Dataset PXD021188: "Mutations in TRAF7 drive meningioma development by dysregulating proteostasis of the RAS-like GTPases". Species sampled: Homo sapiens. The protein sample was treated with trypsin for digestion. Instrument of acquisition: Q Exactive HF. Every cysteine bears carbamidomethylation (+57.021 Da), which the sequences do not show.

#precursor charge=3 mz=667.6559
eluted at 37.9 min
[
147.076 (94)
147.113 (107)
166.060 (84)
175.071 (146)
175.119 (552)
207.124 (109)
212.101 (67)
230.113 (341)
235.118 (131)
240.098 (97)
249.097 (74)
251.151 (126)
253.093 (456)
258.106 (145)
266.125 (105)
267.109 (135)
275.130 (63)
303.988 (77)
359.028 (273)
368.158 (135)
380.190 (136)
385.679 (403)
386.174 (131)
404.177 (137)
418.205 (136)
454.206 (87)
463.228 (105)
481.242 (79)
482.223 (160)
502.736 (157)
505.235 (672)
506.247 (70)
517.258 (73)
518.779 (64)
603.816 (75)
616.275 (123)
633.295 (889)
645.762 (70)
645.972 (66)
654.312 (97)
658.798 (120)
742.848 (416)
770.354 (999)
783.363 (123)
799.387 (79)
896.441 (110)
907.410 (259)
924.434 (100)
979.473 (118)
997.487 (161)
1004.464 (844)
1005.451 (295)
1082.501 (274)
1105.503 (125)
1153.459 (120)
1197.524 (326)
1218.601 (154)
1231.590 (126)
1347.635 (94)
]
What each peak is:
175.119 → y1 +R
418.205 → y4 +GGE
505.235 → y5 +S
633.295 → y6 +Q
770.354 → y7 +H
385.679 → y7^2+
907.410 → y8 +H
454.206 → y8^2+
1004.464 → y9 +P
502.736 → y9^2+
1105.503 → y10 +T
1218.601 → y11 +L
1347.635 → y12 +E
742.848 → y13^2+ +H
799.387 → y14^2+ +L
175.071 → b2 +SS
404.177 → b4 +TQ
517.258 → b5 +L
654.312 → b6 +H
783.363 → b7 +E
896.441 → b8 +L
997.487 → b9 +T
1231.590 → b11 +PH
616.275 → y6-NH3
258.106 → b3-H2O
386.174 → b4-H2O
979.473 → b9-H2O
147.076 → a2
207.124 → int PH-CO
212.101 → int TQ-H2O
230.113 → int TQ
235.118 → int PH
249.097 → int HE-H2O
251.151 → int LH
266.125 → int HQ
267.109 → int HE
380.190 → int LHE
481.242 → int HELT
Candidate peptides:
1. SSTQLHELTPHHQSGGER (confidence 99%)
Monoisotopic mass: 1999.9460 Da | Intensity explained: 74% | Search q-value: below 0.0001 | Protein's organism: Homo sapiens | Precursor neutral mass: 1999.946 Da | Order taken from the database: T3-Q4, G15-E17